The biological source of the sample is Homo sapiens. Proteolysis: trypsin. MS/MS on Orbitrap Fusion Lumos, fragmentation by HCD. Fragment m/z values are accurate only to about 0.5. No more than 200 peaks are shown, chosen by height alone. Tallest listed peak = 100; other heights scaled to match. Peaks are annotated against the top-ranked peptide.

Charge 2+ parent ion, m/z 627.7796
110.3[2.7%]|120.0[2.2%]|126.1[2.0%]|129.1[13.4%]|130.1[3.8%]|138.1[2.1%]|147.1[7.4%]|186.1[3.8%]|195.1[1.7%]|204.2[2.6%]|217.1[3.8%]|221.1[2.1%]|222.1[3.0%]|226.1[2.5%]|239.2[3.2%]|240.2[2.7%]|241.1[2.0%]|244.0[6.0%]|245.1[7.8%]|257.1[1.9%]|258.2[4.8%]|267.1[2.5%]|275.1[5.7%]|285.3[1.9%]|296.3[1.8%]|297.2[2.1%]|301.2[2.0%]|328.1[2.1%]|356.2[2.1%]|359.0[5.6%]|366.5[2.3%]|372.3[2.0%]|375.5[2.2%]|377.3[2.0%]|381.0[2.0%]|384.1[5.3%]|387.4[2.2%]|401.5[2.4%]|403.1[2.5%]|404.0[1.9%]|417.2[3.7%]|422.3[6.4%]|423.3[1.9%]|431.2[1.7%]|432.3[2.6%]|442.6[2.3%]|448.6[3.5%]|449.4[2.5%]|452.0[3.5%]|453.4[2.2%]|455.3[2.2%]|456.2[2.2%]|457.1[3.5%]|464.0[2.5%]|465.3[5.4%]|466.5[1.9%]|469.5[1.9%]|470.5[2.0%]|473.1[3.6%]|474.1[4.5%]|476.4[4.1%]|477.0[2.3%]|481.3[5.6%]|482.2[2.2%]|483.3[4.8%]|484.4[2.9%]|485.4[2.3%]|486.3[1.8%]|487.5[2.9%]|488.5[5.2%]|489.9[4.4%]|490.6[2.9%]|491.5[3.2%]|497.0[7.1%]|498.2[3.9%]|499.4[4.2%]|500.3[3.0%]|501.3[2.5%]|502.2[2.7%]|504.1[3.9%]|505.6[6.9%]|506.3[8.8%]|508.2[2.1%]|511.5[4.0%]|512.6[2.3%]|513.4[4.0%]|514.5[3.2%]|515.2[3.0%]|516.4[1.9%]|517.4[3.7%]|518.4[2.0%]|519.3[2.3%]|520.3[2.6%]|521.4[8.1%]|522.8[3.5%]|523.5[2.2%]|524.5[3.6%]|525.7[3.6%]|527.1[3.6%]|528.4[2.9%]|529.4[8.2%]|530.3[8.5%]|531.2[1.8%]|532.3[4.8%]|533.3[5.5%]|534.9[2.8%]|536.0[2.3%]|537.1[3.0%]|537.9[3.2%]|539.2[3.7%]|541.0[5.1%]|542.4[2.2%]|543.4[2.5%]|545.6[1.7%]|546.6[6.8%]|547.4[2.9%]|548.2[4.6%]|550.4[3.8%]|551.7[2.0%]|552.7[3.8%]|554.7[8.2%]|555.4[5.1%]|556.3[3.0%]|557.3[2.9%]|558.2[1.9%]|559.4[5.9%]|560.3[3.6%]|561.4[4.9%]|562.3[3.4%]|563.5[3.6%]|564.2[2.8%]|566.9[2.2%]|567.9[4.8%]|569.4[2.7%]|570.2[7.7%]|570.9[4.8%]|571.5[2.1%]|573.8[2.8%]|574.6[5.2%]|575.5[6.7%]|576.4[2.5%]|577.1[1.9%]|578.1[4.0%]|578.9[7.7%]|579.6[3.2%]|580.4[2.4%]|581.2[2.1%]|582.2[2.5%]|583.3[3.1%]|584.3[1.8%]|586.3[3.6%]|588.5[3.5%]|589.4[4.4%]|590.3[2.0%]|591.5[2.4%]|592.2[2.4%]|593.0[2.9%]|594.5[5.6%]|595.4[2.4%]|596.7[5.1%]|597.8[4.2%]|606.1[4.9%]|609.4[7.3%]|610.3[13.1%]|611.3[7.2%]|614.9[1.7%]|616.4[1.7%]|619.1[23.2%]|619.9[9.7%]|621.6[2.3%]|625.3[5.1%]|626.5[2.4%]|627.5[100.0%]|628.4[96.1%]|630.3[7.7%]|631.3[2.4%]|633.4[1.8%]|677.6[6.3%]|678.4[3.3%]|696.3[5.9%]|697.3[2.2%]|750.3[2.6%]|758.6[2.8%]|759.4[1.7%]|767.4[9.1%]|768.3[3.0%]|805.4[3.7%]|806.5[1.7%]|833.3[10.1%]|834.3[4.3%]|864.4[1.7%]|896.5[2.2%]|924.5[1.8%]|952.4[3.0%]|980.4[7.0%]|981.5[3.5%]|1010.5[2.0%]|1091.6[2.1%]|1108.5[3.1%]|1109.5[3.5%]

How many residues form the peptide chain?
Its length is 10 residues.

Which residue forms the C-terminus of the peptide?
Lysine [K].

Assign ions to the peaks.
120.0 (imm(F)), 129.1 (y1-H2O), 147.1 (y1), 245.1 (b2), 257.1 (y2-H2O), 275.1 (y2), 359.0 (b3), 422.3 (y3), 423.3 (y3 M+1), 554.7 (b9^2), 570.2 (y9^2), 619.1 (precursor-H2O^2), 630.3 (y5), 631.3 (y5 M+1), 696.3 (b6), 697.3 (b6 M+1), 767.4 (y6), 768.3 (y6 M+1), 833.3 (b7), 834.3 (b7 M+1), 896.5 (y7), 980.4 (b8), 981.5 (b8 M+1), 1010.5 (y8), 1108.5 (b9)

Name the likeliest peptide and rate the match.
DENEHAHFQK (0.99)